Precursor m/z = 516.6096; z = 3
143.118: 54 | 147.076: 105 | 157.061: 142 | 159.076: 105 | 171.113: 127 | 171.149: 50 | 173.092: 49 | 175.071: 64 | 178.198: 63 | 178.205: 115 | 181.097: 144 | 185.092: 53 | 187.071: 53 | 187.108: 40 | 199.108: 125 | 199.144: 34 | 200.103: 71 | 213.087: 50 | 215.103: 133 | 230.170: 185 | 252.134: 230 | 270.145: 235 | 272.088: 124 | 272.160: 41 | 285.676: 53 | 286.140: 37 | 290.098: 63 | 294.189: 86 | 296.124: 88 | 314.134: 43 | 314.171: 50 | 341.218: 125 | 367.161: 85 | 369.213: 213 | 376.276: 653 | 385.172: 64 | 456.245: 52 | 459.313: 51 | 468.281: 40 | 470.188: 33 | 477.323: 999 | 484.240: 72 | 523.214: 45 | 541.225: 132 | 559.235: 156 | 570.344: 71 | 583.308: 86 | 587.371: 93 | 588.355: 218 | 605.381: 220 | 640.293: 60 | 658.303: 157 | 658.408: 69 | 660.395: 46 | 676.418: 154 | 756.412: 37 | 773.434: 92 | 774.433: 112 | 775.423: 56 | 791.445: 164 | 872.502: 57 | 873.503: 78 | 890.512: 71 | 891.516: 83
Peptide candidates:
#1 SSDPTAVVDAQTK[TMT6plex] | 99%
Formula: C62[13C]4H111N16[15N]O25 | Monoisotopic mass: 1546.8042 Da | Intensity explained: 85% | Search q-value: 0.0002 | Source protein: Choline dehydrogenase, mitochondrial (Chdh, Q8BJ64) | Species: Mus musculus
Labelled peaks: 143.12 int(AV-CO) | 147.08 a(2) | 157.06 b(2)-H2O | 159.08 int(DA-CO) | 171.11 int(AV) | 171.15 int(VV-CO) | 173.09 int(TA) | 175.07 b(2) | 181.10 int(PT-H2O) | 185.09 int(DP-CO) | 187.07 int(DA) | 187.11 int(VD-CO) | 199.11 int(PT) | 199.14 int(VV) | 200.10 int(AQ) | 213.09 int(DP) | 215.10 int(VD) | 230.17 cleaved tag | 252.13 int(PTA-H2O) | 270.15 int(PTA) | 272.09 b(3)-H2O | 272.16 int(TAV) | 286.14 int(VDA) | 290.10 b(3) | 294.19 y(3)-H2O 2+ | 296.12 int(DPT-H2O) | 314.13 int(DPT) | 314.17 int(VVD) | 369.21 int(PTAV) | 376.28 y(1) | 385.17 int(DPTA) | 459.31 y(2)-H2O | 468.28 int(PTAVV) | 470.19 b(5)-H2O | 477.32 y(2) | 541.23 b(6)-H2O | 559.24 b(6) | 583.31 int(PTAVVD) | 587.37 y(3)-H2O | 588.36 y(3)-NH3 | 605.38 y(3) | 640.29 b(7)-H2O | 658.30 b(7) | 658.41 y(4)-H2O | 676.42 y(4) | 773.43 y(5)-H2O | 791.45 y(5) | 872.50 y(6)-H2O | 890.51 y(6)

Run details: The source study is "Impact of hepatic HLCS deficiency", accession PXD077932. organism=Mus musculus. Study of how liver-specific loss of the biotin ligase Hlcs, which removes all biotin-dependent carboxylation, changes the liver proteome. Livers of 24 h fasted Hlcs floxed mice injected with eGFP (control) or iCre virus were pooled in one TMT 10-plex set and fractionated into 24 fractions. Digestion: trypsin. Setup: Orbitrap Fusion Lumos, HCD.